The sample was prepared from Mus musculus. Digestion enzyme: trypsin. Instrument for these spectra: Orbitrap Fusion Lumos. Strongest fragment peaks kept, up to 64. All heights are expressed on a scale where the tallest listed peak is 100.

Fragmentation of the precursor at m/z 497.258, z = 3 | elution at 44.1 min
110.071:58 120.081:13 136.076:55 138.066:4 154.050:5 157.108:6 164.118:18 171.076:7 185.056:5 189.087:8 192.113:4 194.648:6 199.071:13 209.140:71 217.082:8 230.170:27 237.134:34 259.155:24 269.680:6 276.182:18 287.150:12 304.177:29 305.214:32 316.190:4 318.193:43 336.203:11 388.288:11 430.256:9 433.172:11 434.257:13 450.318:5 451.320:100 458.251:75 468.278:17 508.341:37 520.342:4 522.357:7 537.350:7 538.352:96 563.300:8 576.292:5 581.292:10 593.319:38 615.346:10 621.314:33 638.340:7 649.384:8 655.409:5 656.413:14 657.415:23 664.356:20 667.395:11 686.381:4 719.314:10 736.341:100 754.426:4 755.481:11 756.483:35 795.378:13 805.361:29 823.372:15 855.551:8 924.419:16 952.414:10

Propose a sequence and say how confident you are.
RFPGYDSESK(tmtpro)
Match confidence: confident

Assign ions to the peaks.
120.08 [F immonium], 136.08 [Y immonium], 189.09 [int. SE-CO], 192.11 [b3-H2O 2+], 199.07 [int. SE-H2O], 217.08 [int. SE], 269.68 [y2 2+], 276.18 [a2], 287.15 [b2-NH3], 304.18 [b2], 305.21 [cleaved tag], 430.26 [a4], 433.17 [int. PGYD], 451.32 [y1], 458.25 [b4], 520.34 [y2-H2O], 538.35 [y2], 593.32 [a5], 621.31 [b5], 649.38 [y3-H2O], 667.40 [y3], 719.31 [b6-NH3], 736.34 [b6], 754.43 [y4], 795.38 [a7], 805.36 [b7-H2O], 823.37 [b7], 924.42 [a8], 952.41 [b8]

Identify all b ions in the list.
b2, b4, b5, b6, b7 and b8.

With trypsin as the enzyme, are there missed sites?
The missed-cleavage count is 1, with no cut after R1.

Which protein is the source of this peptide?
Large ribosomal subunit protein uL18 (Rpl5, P47962), residues 179 to 188.